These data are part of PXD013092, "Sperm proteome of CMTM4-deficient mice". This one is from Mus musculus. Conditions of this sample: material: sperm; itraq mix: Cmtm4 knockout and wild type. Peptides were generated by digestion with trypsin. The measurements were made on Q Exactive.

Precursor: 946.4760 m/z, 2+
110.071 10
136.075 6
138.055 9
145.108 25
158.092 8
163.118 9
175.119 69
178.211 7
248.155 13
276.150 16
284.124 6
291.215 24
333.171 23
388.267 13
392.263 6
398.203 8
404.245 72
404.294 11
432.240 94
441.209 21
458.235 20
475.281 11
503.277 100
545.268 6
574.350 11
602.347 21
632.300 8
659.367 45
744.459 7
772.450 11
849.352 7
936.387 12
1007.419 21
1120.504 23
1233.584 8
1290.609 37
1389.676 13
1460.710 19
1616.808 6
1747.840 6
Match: (+144.10)-MGVAVGILASGC(+57.02)SSPADR
Est. probability: 99%
Monoisotopic mass: 1890.9414 Da; Matched intensity: 87%; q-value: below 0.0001; From protein: Testis-expressed protein 44 (Tex44, Q9DA60); Residues: 438-455; Species: Mus musculus; Observed mass: 1890.937 Da; Residues whose order the peaks leave open: G11-C12, P15-D17
Labelled peaks:
mz,ion
175.119,y1+
458.235,y4+
545.268,y5+
632.300,y6+
849.352,y8+
936.387,y9+
1007.419,y10+
1120.504,y11+
1233.584,y12+
1290.609,y13+
1389.676,y14+
1460.710,y15+
1616.808,y17+
276.150,b1+
333.171,b2+
432.240,b3+
503.277,b4+
602.347,b5+
659.367,b6+
772.450,b7+
158.092,y1-NH3+
441.209,y4-NH3+
248.155,a1+
404.245,a3+
475.281,a4+
574.350,a5+
744.459,a7+
284.124,internal PAD
145.108,cleaved tag